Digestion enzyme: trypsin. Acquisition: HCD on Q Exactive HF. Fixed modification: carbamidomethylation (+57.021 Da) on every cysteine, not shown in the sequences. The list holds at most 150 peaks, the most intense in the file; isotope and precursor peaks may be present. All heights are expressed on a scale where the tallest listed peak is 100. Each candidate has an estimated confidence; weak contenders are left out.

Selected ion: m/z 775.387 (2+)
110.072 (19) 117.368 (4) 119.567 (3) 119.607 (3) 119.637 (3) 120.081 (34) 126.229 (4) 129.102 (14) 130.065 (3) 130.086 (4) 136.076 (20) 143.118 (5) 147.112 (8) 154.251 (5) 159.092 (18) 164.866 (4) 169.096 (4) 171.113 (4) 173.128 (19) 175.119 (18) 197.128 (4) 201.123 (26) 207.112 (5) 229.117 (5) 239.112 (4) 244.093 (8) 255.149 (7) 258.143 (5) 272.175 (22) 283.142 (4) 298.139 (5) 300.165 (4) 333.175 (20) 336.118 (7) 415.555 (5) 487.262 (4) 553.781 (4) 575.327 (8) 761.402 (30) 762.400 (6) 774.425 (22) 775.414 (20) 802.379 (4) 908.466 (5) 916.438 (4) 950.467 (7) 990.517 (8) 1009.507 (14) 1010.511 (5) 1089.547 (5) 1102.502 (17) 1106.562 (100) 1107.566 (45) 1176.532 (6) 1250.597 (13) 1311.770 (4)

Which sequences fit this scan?
LSDQPTFGEWTIR [firm]

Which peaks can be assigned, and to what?
120.081 → imm(F)
159.092 → imm(W)
173.128 → a2
175.119 → y1
201.123 → b2
244.093 → DQ internal
298.139 → b3-H2O
553.781 → y9^2
575.327 → y4
761.402 → y6
762.400 → y6+i
908.466 → y7
1009.507 → y8
1010.511 → y8+i
1089.547 → y9-NH3
1106.562 → y9
1107.566 → y9+i
Probable second peptide in the scan: YDGIWNWESPQR, charge 2, m/z 775.86; its peaks: b3 336.118, y4 487.262, y6 802.379, y8 1102.502